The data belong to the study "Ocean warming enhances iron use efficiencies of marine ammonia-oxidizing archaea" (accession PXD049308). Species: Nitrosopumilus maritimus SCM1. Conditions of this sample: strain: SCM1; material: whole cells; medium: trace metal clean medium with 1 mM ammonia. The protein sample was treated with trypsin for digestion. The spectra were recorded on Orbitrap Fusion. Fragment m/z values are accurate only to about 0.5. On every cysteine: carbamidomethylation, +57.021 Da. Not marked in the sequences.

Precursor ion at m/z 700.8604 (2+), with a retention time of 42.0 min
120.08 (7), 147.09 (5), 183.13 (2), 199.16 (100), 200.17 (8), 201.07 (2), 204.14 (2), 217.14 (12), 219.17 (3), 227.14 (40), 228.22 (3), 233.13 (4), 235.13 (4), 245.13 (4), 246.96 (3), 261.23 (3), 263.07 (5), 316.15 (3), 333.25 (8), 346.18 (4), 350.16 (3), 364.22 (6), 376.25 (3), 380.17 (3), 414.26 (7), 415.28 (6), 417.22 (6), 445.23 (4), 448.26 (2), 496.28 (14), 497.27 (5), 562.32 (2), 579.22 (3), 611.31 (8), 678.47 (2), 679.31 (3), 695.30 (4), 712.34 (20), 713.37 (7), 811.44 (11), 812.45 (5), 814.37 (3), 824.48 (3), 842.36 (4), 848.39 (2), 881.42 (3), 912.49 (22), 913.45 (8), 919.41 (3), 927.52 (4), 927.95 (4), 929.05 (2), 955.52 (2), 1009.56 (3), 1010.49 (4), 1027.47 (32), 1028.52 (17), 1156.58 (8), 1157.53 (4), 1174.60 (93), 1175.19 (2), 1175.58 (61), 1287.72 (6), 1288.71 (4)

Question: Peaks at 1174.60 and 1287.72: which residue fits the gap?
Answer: The residue mass of leucine or isoleucine (L/I) is 113.08, which matches the gap of 113.12.

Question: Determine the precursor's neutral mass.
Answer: Taking the proton mass 1.00728 off the m/z and then multiplying by 2 gives 1399.706 Da.

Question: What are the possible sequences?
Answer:
- IIFDTVTDYWK: 0.99

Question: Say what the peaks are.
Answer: 120.08 -> imm. F, 147.09 -> y1, 199.16 -> a2, 227.14 -> b2, 316.15 -> y2-NH3, 333.25 -> y2, 346.18 -> a3, 496.28 -> y3, 497.27 -> y3 M+1, 562.32 -> a5, 611.31 -> y4, 695.30 -> y5-NH3, 712.34 -> y5, 713.37 -> y5 M+1, 811.44 -> y6, 812.45 -> y6 M+1, 912.49 -> y7, 913.45 -> y7 M+1, 1009.56 -> y8-H2O, 1010.49 -> y8-NH3, 1027.47 -> y8, 1028.52 -> y8 M+1, 1156.58 -> y9-H2O, 1174.60 -> y9, 1287.72 -> y10, 1288.71 -> y10 M+1

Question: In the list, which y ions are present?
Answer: y1, y2, y3, y4, y5, y6, y7, y8, y9 and y10.

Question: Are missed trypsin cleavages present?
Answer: Zero.

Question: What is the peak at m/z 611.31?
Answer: The identity of the m/z 611.31 peak is y4: the last 4 residues (DYWK), charge 1+.